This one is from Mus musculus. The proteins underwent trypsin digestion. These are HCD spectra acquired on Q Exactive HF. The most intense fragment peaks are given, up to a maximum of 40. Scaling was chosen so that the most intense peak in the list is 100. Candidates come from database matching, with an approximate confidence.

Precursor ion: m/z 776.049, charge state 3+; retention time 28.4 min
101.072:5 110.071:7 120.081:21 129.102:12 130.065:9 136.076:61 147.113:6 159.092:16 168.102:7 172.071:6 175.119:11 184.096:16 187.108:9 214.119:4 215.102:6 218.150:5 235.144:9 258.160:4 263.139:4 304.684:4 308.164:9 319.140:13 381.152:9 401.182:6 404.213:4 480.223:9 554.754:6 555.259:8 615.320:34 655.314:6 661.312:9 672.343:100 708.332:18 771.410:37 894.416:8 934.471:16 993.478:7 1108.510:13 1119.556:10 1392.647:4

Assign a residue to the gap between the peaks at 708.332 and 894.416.
For a gap of 186.084, the match is tryptophan (W), with residue mass 186.079.

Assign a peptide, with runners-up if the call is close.
  NEHVK[Succinyl]WVDVGGAYVGPTQNR	probable, 90%

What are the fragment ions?
  101.072 imm. Q
  110.071 imm. H
  136.076 imm. Y
  159.092 imm. W
  175.119 y1
  187.108 internal VD-CO
  214.119 internal VGG
  215.102 internal VD
  235.144 internal YV-CO
  263.139 internal YV
  308.164 y5^2+
  381.152 b3
  401.182 internal WVD
  480.223 b4
  554.754 b8^2+
  555.259 b8^2+ isotope
  615.320 y5
  655.314 y6-NH3
  661.312 b11^2+
  672.343 y6
  708.332 b5
  771.410 y7
  894.416 b6
  934.471 y8
  993.478 b7
  1108.510 b8
  1119.556 y11
  1392.647 b12

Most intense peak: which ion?
The ion y6 accounts for m/z 672.343: the last 6 residues (GPTQNR), charge 1+.

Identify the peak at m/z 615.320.
m/z 615.320 is assigned as y5, that is, the last 5 residues (PTQNR), charge 1+.

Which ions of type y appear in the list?
y1, y5, y6, y7, y8 and y11.